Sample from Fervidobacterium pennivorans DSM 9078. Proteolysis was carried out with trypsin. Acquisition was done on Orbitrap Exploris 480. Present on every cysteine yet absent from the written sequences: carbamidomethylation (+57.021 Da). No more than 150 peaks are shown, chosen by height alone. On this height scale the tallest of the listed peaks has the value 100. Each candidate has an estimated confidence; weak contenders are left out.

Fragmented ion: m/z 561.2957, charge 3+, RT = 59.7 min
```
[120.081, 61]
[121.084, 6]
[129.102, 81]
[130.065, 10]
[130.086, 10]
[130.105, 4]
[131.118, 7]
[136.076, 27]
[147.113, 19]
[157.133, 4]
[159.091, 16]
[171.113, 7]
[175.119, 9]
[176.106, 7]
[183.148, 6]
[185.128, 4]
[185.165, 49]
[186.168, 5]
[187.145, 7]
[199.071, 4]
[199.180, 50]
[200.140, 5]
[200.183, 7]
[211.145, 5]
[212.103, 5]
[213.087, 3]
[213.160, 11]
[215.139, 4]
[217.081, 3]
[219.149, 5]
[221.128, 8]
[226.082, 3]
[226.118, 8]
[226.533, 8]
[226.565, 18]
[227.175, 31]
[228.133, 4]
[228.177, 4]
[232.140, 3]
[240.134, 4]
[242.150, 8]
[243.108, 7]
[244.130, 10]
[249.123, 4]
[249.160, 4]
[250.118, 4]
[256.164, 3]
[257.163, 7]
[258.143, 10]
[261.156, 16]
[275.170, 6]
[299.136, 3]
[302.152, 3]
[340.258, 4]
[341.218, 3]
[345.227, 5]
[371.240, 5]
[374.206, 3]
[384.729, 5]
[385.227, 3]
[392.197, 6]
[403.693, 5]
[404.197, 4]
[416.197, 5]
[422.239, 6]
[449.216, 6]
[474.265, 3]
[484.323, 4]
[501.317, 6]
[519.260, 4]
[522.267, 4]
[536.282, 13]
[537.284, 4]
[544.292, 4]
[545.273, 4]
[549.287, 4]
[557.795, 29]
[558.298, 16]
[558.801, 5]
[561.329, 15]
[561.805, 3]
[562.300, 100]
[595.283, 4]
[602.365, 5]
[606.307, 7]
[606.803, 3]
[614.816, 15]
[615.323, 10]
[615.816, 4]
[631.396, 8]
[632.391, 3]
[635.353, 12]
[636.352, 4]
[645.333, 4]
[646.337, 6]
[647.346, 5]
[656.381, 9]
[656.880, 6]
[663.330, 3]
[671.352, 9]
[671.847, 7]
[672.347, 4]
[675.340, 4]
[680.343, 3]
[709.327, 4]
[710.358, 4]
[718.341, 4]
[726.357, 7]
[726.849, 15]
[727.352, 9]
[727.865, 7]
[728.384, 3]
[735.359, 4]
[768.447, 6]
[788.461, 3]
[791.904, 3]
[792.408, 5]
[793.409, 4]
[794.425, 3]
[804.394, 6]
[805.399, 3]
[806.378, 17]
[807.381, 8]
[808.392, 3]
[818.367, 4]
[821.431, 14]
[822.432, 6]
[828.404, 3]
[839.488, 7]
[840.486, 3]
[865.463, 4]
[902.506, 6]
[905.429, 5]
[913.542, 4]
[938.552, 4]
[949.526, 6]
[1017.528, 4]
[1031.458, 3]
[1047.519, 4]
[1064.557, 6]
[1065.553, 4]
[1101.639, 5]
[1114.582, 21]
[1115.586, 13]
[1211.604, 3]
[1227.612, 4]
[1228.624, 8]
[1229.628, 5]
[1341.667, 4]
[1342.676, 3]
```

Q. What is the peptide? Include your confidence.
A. VLQNYDKWVNFQK
Probability correct: 0.99

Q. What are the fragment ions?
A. imm F at 120.081 | imm F 13C at 121.084 | y1-H2O at 129.102 | y1-NH3 at 130.086 | y1-H2O 13C at 130.105 | imm Y at 136.076 | y1 at 147.113 | imm W at 159.091 | a2 at 185.165 | a2 13C at 186.168 | b2 at 213.160 | y2-H2O at 257.163 | y2-NH3 at 258.143 | y2 at 275.170 | b3 at 341.218 | y3 at 422.239 | y4-NH3 at 519.260 | y4 at 536.282 | y4 13C at 537.284 | y5 at 635.353 | y5 13C at 636.352 | y11-H2O++ at 726.357 | y11-NH3++ at 726.849 | y11-NH3++ 13C at 727.352 | y11++ at 735.359 | y12++ at 791.904 | y12++ 13C at 792.408 | y6-NH3 at 804.394 | y6-NH3 13C at 805.399 | y6 at 821.431 | y6 13C at 822.432 | y7 at 949.526 | b8 at 1047.519 | y8 at 1064.557 | y8 13C at 1065.553 | y9 at 1227.612 | y10 at 1341.667 | y10 13C at 1342.676
Looks chimeric with: IIILNPDNSVKEIRG, charge 3, m/z 560.99; its peaks: b2 at 227.175 | y2 at 232.140 | b3 at 340.258 | y3 at 345.227 | y4 at 474.265 | y5 at 602.365 | y7 at 788.461 | y8 at 902.506 | y9 at 1017.528 | y10 at 1114.582 | y11 at 1228.624